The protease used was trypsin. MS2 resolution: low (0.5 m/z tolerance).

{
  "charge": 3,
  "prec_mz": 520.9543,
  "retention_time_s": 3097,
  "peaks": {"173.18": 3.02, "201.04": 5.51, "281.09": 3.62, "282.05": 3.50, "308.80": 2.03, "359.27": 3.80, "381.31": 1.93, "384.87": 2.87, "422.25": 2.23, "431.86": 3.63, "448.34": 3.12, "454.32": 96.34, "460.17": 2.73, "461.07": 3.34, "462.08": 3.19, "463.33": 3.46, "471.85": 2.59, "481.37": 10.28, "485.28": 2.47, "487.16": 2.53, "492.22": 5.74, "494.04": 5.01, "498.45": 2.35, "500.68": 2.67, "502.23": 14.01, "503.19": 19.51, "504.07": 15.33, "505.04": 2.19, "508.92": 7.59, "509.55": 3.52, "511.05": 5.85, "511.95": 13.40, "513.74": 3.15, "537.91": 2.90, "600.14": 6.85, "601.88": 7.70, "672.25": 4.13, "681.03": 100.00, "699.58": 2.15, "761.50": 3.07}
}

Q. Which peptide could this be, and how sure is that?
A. AEPSLHQVVLQPSR
How sure: 99%

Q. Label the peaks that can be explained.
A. 681.03 [y12^2], 454.32 [y12^3], 481.37 [b9^2], 601.88 [b11^2], 201.04 [b2], 359.27 [y3], 431.86 [b8^2], 537.91 [b10^2], 487.16 [y4]